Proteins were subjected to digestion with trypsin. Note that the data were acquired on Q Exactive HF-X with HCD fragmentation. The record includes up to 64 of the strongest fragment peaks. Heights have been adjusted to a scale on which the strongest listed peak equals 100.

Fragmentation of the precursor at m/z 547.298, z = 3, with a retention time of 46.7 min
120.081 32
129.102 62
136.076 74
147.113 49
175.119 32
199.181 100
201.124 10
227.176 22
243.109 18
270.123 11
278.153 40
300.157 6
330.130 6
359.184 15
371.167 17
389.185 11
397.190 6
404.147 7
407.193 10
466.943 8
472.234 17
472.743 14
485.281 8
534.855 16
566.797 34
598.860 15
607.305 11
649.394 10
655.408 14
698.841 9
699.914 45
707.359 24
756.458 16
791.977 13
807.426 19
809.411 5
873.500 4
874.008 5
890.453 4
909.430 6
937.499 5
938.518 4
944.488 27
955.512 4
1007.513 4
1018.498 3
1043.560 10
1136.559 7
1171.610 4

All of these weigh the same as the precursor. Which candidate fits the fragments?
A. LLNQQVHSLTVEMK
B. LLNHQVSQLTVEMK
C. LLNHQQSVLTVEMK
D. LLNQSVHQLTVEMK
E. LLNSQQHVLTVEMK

LLNQQVHSLTVEMK, choice A. Matching b and y ions: 11 for A, 6 for B, 6 for C, 7 for D and 6 for E.

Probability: 0.99
Annotation: {"y_1-H2O": 129.102, "y_1": 147.113, "a_2": 199.181, "b_2": 227.176, "y_2": 278.153, "internal NQQ": 371.167, "y_3-H2O": 389.185, "y_3": 407.193, "y_8²⁺": 472.743, "y_5": 607.305, "y_12-NH3²⁺": 698.841, "y_12²⁺": 707.359, "y_7": 807.426, "y_8": 944.488, "y_9": 1043.560, "y_10": 1171.610}